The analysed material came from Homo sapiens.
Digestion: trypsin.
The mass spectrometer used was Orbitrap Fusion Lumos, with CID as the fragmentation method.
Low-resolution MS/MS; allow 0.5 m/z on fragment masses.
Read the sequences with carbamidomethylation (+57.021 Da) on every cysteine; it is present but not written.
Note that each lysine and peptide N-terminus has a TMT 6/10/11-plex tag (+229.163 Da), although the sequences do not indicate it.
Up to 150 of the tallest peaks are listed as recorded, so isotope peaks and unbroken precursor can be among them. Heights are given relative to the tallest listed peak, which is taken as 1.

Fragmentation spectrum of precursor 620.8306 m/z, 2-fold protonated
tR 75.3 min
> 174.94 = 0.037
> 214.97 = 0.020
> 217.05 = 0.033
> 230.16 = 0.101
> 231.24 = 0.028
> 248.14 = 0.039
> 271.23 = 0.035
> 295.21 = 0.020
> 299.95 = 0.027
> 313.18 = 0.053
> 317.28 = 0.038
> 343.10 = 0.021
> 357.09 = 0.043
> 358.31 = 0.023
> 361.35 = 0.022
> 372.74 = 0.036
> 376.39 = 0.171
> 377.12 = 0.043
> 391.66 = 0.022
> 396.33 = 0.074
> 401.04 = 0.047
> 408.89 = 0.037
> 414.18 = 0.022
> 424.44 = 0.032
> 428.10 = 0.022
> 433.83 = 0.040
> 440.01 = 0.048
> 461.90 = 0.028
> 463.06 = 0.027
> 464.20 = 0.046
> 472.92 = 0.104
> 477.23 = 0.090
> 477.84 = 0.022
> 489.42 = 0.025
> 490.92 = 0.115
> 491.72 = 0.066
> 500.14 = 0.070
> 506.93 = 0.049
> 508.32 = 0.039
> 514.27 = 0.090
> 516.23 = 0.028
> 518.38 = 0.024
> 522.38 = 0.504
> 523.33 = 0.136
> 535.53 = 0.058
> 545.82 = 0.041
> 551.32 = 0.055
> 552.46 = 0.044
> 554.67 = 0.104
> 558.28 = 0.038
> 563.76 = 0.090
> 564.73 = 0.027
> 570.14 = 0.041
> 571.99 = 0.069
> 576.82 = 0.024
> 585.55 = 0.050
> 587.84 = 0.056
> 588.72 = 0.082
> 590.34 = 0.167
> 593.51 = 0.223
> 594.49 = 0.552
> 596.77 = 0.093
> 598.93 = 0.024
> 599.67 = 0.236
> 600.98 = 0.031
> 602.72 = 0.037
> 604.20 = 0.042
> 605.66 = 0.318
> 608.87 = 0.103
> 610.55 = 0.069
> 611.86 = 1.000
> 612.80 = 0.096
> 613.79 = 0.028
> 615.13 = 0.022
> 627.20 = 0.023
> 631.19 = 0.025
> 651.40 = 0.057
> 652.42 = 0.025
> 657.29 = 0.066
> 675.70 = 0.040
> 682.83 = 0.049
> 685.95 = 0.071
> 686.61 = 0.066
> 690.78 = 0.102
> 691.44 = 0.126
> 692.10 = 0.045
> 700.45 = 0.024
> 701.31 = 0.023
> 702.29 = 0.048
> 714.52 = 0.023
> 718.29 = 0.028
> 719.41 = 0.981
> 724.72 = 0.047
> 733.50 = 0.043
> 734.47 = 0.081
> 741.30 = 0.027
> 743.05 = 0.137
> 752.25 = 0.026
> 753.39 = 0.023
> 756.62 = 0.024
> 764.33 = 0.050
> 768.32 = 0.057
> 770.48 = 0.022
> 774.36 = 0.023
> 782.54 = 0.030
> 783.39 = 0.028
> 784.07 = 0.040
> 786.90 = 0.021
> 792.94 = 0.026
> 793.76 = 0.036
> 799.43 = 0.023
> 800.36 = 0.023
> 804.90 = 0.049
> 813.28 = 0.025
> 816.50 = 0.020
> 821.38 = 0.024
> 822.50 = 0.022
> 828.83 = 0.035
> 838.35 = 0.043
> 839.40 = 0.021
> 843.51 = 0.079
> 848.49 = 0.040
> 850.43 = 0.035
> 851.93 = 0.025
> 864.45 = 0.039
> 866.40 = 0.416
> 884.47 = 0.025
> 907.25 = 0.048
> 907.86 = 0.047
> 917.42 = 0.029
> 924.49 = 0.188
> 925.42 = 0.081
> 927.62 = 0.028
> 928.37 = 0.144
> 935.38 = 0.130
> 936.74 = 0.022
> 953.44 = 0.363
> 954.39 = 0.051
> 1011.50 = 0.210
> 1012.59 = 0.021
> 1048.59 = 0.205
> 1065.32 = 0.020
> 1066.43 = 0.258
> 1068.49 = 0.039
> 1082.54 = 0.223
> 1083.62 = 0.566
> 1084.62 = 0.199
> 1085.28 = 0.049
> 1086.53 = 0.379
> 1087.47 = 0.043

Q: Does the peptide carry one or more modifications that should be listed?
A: Negative.

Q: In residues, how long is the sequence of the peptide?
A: Length: 8 residues.

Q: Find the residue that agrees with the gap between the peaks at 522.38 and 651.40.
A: The match is glutamate (E): gap 129.02, residue mass 129.04.

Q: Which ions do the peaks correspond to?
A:
y4	522.38
y5 +E	651.40
y7 +CL	924.49
b2 +SC	477.23
b3 +L	590.34
b4 +E	719.41
b5 +F	866.40
b6 +S	953.44
b7 +L	1066.43
y2-NH3	271.23
b6-H2O	935.38
b7-H2O	1048.59
precursor-H2O^2+	611.86
y4 13C	523.33
y5 13C	652.42
y7 13C	925.42
b6 13C	954.39

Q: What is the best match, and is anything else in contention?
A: SCLEFSLR
Posterior probability: 99%
Other possibilities: n/a

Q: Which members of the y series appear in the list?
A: y4, y5 and y7.

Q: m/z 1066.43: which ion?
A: The m/z 1066.43 peak is b7, meaning the first 7 residues (SCLEFSL), charge 1+.

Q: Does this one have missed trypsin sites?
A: It has none.

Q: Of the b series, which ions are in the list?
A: b2, b3, b4, b5, b6 and b7.